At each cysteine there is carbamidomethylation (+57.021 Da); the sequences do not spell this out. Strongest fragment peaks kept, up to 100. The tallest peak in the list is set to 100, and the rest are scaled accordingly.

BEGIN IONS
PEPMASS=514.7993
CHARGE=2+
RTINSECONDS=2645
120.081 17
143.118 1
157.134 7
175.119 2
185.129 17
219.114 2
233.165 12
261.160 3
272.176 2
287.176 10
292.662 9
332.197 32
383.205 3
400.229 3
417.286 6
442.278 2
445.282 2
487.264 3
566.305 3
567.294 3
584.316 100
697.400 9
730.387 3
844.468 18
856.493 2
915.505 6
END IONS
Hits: {"IAFIPSPQR": 0.99}
PTMs: none | Formula: C48H77N13O12 | Monoisotopic mass: 1027.5815 Da | Precursor error: +2.5 ppm | Intensity explained: 93% | Cleavages seen: 7 of 8 | Precursor neutral mass: 1027.584 Da
Interpreted peaks: 584.32 = y5, 332.20 = b3, 844.47 = y7, 185.13 = b2, 120.08 = imm(F), 233.17 = internal-FI-CO, 292.66 = y5²⁺, 697.40 = y6, 157.13 = a2, 417.29 = a4, 915.51 = y8, 566.31 = y5-H2O, 567.29 = y5-NH3, 400.23 = y3, 261.16 = internal-FI, 383.21 = y3-NH3, 487.26 = y4, 175.12 = y1, 445.28 = b4, 219.11 = internal-AF

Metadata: The biological material was derived from Homo sapiens. Fragmentation was carried out by HCD.